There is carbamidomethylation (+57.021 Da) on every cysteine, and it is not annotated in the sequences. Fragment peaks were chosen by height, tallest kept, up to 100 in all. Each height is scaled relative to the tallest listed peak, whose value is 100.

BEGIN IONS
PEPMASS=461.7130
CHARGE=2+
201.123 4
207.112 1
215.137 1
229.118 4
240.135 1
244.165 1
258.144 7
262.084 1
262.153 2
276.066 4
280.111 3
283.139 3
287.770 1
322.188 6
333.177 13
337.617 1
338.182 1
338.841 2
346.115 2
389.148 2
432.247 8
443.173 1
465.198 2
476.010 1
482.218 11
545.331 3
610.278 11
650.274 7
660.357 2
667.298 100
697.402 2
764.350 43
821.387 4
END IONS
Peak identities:
283.14 → PGQ internal
322.19 → y2
346.12 → GQC internal
443.17 → PGQC internal
482.22 → y3
610.28 → y4
650.27 → y5-NH3
667.30 → y5
764.35 → y6
Leading candidate: TGPGQCFR - near certain
Modified residues: only the fixed ones
Molecular formula: C38H59N13O12S
Monoisotopic mass: 921.4127 Da
Cleavages seen: 5 of 7
Organism: Homo sapiens
Residues whose order the peaks leave open: T1-G2, F7-R8

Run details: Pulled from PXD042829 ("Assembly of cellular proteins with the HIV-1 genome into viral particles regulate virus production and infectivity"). The material is from Homo sapiens. The sample: strain: SupT1; material: Flag immunoprecipitate from cell lysate. Proteolysis: trypsin. The mass spectrometer was Q Exactive. Note that fragments of known charge are reported as if singly charged.